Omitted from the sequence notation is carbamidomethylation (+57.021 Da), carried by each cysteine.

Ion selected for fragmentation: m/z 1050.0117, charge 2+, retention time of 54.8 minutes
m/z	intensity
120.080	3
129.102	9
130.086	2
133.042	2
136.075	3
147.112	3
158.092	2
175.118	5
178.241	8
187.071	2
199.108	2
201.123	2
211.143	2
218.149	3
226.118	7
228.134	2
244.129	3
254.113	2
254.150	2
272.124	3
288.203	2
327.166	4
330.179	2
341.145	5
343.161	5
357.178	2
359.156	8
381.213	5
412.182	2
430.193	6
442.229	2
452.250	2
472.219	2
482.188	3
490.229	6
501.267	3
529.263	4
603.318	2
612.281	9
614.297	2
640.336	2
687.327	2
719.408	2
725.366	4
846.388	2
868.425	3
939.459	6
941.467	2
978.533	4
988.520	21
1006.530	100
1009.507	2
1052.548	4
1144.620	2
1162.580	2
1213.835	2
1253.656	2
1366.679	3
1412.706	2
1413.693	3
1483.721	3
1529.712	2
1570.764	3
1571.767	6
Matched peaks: y1 (147.112), y2 (218.149), y3 (381.213), y4 (452.250), y5 (612.281), y6 (725.366), y7 (868.425), y8 (939.459), y9 (1052.548), y12 (1412.706), y13 (1483.721), y14 (1570.764), b2 (244.129), b3 (359.156), b4 (430.193), b5 (529.263), b7 (687.327), y1-H2O (129.102), y1-NH3 (130.086), y2-NH3 (201.123), b2-H2O (226.118), b3-H2O (341.145), b4-H2O (412.182), a5 (501.267), imm C(cam) (133.042), imm Y (136.075), y14 isotope (1571.767)
Peptide: DKDAVSACSLLAE[Methyl]ICAYAK
Estimated probability: 0.90
Error: +0.7 ppm | Explained intensity: 34% | Bonds covered: 15 of 18 | Measured neutral mass: 2098.009 Da

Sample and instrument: Biological source: Prevotella intermedia ATCC 25611 = DSM 20706. Sample conditions: strain: ATCC 25611; medium: brain-heart infusion and tryptic soy broth with hemin, vitamin K and cysteine; time: 24 h growth. Enzyme used for proteolysis: trypsin. Note that the instrument was Orbitrap Fusion Lumos.